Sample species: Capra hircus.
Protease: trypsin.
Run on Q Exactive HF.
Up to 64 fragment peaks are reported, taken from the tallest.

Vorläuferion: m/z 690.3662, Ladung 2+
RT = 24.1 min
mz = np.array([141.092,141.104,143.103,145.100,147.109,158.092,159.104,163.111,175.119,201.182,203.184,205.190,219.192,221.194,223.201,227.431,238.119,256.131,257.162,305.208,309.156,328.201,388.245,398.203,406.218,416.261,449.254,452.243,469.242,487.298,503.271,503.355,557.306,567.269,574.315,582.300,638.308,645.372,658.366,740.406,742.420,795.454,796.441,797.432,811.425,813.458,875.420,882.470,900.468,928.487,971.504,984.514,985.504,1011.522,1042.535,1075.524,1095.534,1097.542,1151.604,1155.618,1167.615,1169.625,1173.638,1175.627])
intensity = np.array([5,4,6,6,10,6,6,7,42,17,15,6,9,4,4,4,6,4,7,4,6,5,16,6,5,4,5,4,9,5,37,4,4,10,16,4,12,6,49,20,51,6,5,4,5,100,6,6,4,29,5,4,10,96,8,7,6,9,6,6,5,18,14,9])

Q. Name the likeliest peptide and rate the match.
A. (itraq8)-M(ox)DAPASAAAVR
Conf.: 99%
Next best: none

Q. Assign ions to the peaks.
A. y9+ at 813.458; y8+ at 742.420; prec-CH4SO++ at 658.366; y1+ at 175.119; y10+ at 928.487; b3-CH4SO+ at 574.315; b3+ at 638.308; b2+ at 567.269; internal PASAAA at 469.242; y2-NH3+ at 257.162; y1-NH3+ at 158.092; y7+ at 645.372; internal PASAA at 398.203; y9-H2O+ at 795.454; internal PAS-H2O at 238.119; b6-H2O+ at 875.420; y9-NH3+ at 796.441; b8-CH4SO+ at 971.504; y5+ at 487.298; y3-NH3+ at 328.201; b1+ at 452.243; y6-NH3+ at 557.306; y4+ at 416.261; b7-CH4SO+ at 900.468; internal PAS at 256.131

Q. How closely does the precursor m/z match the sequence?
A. m/z (calc) = 690.3664; error = -0.2 ppm.

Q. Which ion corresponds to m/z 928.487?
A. m/z 928.487 represents y10+, namely the last 10 residues (DAPASAAAVR), charge 1+.

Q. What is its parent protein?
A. NADP-dependent oxidoreductase domain-containing protein (LOC102170282, A0A452ELZ3), residues 60 to 70.

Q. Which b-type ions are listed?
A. b1, b2 and b3.